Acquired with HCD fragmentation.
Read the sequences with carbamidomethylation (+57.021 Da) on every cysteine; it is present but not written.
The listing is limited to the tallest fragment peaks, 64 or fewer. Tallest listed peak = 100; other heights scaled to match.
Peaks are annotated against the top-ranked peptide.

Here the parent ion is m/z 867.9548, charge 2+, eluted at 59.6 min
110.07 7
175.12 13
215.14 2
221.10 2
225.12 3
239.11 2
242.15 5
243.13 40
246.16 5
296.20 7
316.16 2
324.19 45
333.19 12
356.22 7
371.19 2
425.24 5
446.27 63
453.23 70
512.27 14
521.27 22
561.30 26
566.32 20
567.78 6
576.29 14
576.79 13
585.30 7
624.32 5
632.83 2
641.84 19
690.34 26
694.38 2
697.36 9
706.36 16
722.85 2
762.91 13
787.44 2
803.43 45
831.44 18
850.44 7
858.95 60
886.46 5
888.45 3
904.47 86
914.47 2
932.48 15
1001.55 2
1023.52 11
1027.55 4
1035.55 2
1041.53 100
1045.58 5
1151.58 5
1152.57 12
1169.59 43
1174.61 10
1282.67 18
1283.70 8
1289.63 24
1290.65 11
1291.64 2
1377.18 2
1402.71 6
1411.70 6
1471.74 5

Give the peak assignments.
* 175.12 = y1
* 246.16 = y2
* 333.19 = y3
* 446.27 = y4
* 561.30 = y5
* 690.34 = y6
* 803.43 = y7
* 904.47 = y8
* 1041.53 = y9
* 521.27 = y9(2+)
* 1169.59 = y10
* 585.30 = y10(2+)
* 1282.67 = y11
* 641.84 = y11(2+)
* 706.36 = y12(2+)
* 762.91 = y13(2+)
* 324.19 = b3
* 453.23 = b4
* 566.32 = b5
* 694.38 = b6
* 831.44 = b7
* 932.48 = b8
* 1174.61 = b10
* 1289.63 = b11
* 1402.71 = b12
* 316.16 = y3-NH3
* 886.46 = y8-H2O
* 1023.52 = y9-H2O
* 512.27 = y9-H2O(2+)
* 1151.58 = y10-H2O
* 1152.57 = y10-NH3
* 576.29 = y10-H2O(2+)
* 576.79 = y10-NH3(2+)
* 632.83 = y11-H2O(2+)
* 697.36 = y12-H2O(2+)
* 914.47 = b8-H2O
* 1027.55 = b9-H2O
* 1471.74 = b13-H2O
* 296.20 = a3
* 425.24 = a4
* 858.95 = precursor-H2O(2+)
* 215.14 = internal TL
* 221.10 = internal HT-H2O
* 225.12 = internal LE-H2O
* 239.11 = internal HT
* 242.15 = internal LQ
* 243.13 = internal LE
* 356.22 = internal LEL
* 371.19 = internal ELQ
* 110.07 = Imm-H

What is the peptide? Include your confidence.
(-17.03)-QVLELQHTLEDLSAR
Estimated confidence: 0.99

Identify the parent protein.
Short coiled-coil protein (SCOC, Q9UIL1), residues 103 to 117.

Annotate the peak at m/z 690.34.
Peak m/z 690.34 -> y6: the last 6 residues (EDLSAR), charge 1+.

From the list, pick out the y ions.
y1, y2, y3, y4, y5, y6, y7, y8, y9, y10, y11, y12 and y13.